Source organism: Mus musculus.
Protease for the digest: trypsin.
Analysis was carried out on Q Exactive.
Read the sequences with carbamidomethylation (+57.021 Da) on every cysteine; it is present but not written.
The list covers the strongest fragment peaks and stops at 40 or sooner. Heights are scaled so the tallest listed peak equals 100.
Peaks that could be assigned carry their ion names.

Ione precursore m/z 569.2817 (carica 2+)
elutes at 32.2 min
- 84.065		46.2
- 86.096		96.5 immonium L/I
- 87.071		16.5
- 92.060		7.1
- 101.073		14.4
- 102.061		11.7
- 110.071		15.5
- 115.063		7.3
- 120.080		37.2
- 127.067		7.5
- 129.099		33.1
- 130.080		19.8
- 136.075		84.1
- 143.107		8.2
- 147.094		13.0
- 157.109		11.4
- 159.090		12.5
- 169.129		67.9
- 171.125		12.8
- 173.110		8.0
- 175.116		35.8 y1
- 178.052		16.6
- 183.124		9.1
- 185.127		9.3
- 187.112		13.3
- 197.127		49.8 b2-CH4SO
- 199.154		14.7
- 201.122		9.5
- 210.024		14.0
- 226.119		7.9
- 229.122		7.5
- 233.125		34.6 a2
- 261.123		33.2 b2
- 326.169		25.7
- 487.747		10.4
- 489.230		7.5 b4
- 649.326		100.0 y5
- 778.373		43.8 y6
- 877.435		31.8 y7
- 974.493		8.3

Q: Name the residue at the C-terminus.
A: Arginine, R.

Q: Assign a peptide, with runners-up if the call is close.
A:
- LM(+15.99)VT(+27.99)MLTER | fairly high